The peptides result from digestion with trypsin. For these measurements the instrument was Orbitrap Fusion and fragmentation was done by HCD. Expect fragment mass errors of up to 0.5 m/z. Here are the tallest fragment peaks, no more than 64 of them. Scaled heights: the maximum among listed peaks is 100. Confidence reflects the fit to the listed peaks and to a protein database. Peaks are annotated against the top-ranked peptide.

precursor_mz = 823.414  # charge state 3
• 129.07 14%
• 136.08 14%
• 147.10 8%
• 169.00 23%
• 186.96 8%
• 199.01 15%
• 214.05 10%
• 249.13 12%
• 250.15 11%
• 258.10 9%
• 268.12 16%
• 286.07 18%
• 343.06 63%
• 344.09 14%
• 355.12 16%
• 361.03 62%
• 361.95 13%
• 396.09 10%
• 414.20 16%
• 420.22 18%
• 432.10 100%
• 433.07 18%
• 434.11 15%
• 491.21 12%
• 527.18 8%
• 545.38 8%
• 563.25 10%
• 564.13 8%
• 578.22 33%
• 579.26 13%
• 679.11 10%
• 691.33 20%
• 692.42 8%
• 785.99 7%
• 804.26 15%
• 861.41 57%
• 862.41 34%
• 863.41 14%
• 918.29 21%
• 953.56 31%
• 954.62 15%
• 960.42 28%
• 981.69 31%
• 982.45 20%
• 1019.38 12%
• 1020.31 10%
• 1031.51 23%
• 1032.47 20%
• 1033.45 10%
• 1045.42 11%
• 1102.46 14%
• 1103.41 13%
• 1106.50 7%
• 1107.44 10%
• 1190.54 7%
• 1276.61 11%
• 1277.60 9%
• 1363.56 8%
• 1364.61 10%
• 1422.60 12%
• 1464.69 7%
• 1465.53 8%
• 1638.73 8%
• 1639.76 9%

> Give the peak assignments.
147.10 y1, 420.22 y4, 491.21 y5, 578.22 y6, 691.33 y7, 861.41 y9, 960.42 y10, 1031.51 y11, 1102.46 y12, 1276.61 y14, 1363.56 y15, 1464.69 y16, 1638.73 y18, 953.56 y21++, 1019.38 y22++, 361.03 b4, 432.10 b5, 563.25 b6, 129.07 y1-H2O, 1045.42 y23-H2O++, 199.01 b2-H2O, 286.07 b3-H2O, 343.06 b4-H2O, 804.26 b18++ or y8, 361.95 b4 isotope, 433.07 b5 isotope, 579.26 y6 isotope, 692.42 y7 isotope, 862.41 y9 isotope, 1277.60 y14 isotope, 1465.53 y16 isotope, 1639.76 y18 isotope

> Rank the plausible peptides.
1. (ac)-SSSGAMPAVSSTSSSAAVGILSATTAK | 99%